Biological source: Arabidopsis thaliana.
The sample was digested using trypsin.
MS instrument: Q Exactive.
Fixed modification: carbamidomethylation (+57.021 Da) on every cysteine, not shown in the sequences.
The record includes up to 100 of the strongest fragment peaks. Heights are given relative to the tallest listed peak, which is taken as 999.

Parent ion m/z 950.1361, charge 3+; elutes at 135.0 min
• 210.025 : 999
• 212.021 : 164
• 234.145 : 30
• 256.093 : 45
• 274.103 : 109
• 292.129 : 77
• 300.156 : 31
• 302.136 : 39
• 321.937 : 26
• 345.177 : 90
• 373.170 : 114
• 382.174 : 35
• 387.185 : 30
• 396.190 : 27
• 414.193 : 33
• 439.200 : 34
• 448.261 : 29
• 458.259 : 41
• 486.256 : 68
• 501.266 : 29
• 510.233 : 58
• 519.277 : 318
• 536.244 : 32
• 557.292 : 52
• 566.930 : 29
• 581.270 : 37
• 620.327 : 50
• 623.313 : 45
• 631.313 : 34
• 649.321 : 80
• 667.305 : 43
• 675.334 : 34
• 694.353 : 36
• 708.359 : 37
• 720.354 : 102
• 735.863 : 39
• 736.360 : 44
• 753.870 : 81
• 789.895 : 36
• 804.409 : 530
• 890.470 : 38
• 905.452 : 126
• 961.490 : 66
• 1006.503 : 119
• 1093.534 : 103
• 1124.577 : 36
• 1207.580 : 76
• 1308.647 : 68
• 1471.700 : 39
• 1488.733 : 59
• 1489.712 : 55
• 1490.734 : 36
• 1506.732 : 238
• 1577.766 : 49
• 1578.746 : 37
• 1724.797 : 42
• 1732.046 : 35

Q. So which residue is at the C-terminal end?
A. It is lysine (K).

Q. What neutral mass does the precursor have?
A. Result 2847.386 Da; calc: (m/z − 1.00728) × 3.

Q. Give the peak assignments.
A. 234.145 [y2], 519.277 [y5], 620.327 [y6], 804.409 [y8], 905.452 [y9], 1006.503 [y10], 1093.534 [y11], 1207.580 [y12], 1308.647 [y13], 1506.732 [y15], 753.870 [y15(2+)], 1577.766 [y16], 274.103 [b3], 373.170 [b4], 486.256 [b5], 649.321 [b6], 720.354 [b7], 890.470 [b9], 961.490 [b10], 1124.577 [b11], 501.266 [y5-18], 345.177 [y7-18(2+)], 1488.733 [y15-18], 1489.712 [y15-17], 256.093 [b3-18], 631.313 [b6-18], 458.259 [a5], 292.129 [int. GAY], 300.156 [int. PTT], 302.136 [int. SDV], 382.174 [int. AYF], 387.185 [int. STTP], 439.200 [int. GAYF]

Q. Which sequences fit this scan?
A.
* ASDVLYALGAYFAPTTNSTTPSTPSTSK (confident)

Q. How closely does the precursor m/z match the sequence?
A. The calculated m/z equals 950.1344; accordingly, the error equals +1.8 ppm.

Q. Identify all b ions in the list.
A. b3, b4, b5, b6, b7, b9, b10 and b11.